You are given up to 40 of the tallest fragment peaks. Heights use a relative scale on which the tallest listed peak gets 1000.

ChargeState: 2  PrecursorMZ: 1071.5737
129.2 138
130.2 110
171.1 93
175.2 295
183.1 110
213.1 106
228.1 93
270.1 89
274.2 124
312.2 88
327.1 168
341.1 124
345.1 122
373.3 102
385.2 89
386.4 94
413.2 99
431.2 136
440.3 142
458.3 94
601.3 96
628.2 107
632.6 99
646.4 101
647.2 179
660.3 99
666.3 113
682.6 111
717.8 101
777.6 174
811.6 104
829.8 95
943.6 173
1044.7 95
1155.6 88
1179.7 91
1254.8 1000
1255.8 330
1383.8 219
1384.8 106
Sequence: IGSTVSDVEPLTGGTQNIVVR, probability 99%
Modified residues: none
Elemental formula: C91H156N26O33
Intensity explained: 54%
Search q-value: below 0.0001
Assignments: b2 (171.1), y1 (175.2), y2 (274.2), b4-H2O (341.1), y3 (373.3), b5-H2O (440.3), b5 (458.3), y12++ (628.2), b7 (660.3), y7-H2O (811.6), y9 (943.6), y10 (1044.7), y12 (1254.8), y12 iso1 (1255.8), y13 (1383.8), y13 iso1 (1384.8)

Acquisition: organism=Mycolicibacterium smegmatis. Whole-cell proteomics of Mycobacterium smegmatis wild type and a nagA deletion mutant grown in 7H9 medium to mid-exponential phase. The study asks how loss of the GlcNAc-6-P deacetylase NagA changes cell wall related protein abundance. Experimental condition: material: whole cells; medium: Middlebrook 7H9; time: mid-exponential phase (OD600 0.8); genotype: wild type. Protease for the digest: trypsin. Instrument for these spectra: Orbitrap Fusion. Fragments were measured at unit resolution, so match them within 0.5 m/z.